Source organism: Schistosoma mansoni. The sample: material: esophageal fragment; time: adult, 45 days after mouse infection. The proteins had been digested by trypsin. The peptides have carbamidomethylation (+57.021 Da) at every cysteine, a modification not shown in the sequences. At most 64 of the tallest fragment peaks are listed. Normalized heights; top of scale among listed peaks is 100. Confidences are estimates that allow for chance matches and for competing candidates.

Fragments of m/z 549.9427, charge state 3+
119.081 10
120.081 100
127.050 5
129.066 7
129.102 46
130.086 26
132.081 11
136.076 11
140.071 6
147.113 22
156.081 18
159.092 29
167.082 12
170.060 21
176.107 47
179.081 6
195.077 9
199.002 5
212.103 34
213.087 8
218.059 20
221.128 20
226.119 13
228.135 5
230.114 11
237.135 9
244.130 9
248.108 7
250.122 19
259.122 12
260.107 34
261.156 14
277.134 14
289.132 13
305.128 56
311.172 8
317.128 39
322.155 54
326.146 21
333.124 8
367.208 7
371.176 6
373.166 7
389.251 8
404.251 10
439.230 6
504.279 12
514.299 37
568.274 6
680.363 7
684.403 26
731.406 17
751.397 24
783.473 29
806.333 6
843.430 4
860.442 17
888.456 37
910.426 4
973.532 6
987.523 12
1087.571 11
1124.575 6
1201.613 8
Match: WYPNNLENLDKNK (0.99)
Mods: none | Calculated monoisotopic mass: 1646.8053 Da | Explained intensity: 29% | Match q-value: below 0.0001 | Taxon: Schistosoma mansoni | Measured neutral mass: 1646.806 Da | Residues the ladder does not order: W1-P3, N8-L9
Matched peaks: 129.102 y1-H2O | 130.086 y1-NH3 | 136.076 immonium Y | 147.113 y1 | 159.092 immonium W | 244.130 y2-NH3 | 261.156 y2 | 322.155 a2 | 326.146 internal PNN | 389.251 y3 | 439.230 internal PNNL | 504.279 y4 | 568.274 internal PNNLE | 731.406 y6 | 843.430 y7-NH3 | 860.442 y7 | 973.532 y8 | 1087.571 y9 | 1201.613 y10